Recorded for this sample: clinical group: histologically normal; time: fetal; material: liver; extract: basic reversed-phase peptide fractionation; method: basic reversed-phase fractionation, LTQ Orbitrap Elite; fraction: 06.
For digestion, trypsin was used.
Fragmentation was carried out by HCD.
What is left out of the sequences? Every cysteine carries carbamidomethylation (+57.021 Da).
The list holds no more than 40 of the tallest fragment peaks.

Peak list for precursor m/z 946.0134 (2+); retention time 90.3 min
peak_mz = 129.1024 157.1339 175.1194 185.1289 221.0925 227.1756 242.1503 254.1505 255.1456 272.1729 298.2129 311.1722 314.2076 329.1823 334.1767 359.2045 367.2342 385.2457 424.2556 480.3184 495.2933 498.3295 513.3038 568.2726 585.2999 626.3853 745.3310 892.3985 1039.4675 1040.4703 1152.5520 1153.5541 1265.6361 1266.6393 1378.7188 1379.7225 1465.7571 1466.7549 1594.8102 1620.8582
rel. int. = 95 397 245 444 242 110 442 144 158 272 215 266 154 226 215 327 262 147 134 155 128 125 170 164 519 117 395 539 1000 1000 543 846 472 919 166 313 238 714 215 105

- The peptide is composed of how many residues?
  It contains 16 residues.

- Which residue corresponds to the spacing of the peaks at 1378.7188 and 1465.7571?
  gap=87.0383; residue=serine (S); residue mass=87.0320

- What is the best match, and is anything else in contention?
    AILQSLLLFFCPESPR, secure, 99%

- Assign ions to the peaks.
  157.13	a2
175.12	y1
185.13	b2
227.18	int(IL)
242.15	int(LQ)
255.15	y2-17
272.17	y2
298.21	b3
311.17	int(LQS-18)
314.21	int(SLL)
329.18	int(LQS)
359.20	y3
495.29	b5-18
513.30	b5
568.27	y5-17
585.30	y5
626.39	b6
745.33	y6
892.40	y7
1039.47	y8
1040.47	y8 13C
1152.55	y9
1265.64	y10
1378.72	y11
1465.76	y12

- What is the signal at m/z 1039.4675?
  You are looking at y8 at m/z 1039.4675, which corresponds to the last 8 residues (FFCPESPR), charge 1+.

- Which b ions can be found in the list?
  b2, b3, b5 and b6.

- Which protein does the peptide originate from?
  Solute carrier family 2, facilitated glucose transporter member 2 (SLC2A2, P11168), residues 229 to 244.

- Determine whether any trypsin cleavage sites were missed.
  No.